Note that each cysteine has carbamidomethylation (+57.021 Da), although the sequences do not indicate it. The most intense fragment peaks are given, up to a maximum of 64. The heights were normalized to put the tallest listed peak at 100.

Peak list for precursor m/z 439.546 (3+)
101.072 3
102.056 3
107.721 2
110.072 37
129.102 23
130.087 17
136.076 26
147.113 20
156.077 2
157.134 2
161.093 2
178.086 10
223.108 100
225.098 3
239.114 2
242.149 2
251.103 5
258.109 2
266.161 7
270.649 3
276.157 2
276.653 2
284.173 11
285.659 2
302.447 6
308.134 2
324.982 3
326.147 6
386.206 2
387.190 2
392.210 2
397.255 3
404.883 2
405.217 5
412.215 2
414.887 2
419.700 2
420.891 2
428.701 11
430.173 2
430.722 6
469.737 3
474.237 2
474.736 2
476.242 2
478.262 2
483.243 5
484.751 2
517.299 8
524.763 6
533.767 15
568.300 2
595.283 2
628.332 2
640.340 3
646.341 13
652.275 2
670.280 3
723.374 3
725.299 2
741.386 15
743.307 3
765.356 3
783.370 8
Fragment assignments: 147.11 y1; 284.17 y2; 397.26 y3; 640.34 y5; 741.39 y6; 483.24 y8^2; 533.77 y9^2; 251.10 b2; 129.10 y1-H2O; 130.09 y1-NH3; 266.16 y2-H2O; 723.37 y6-H2O; 430.72 y7-H2O^2; 474.24 y8-H2O^2; 524.76 y9-H2O^2; 223.11 a2; 225.10 internal-SH; 239.11 internal-HT; 308.13 internal-TSH-H2O; 326.15 internal-TSH; 102.06 Imm-E; 110.07 Imm-H; 136.08 Imm-Y; 474.74 y8-H2O^2 13C
Call: SYTSHTNEIHK
Assignment confidence: 99%
Mods: none
Formula: C56H85N17O20
Matched intensity: 71%
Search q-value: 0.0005
From protein: Complement component C7 (C7, P10643)
Position in protein: 234-244
Residues the ladder does not order: S1-Y2, S4-H5, N7-E8

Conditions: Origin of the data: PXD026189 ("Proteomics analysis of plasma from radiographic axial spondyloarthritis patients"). Source species: Homo sapiens. Plasma proteomics of biologic-naive axial spondyloarthritis patients before and during treatment with the TNF inhibitor adalimumab, sampled at baseline, day 3-5, week 2 and week 14. Patients were classified as responders or non-responders by ASAS20 at week 14 to find markers of treatment effect and response. Recorded for this sample: material: depleted plasma; treatment: adalimumab; clinical group: axial spondyloarthritis, non-responder. The protease here was trypsin. The experiment used Q Exactive HF as its mass spectrometer.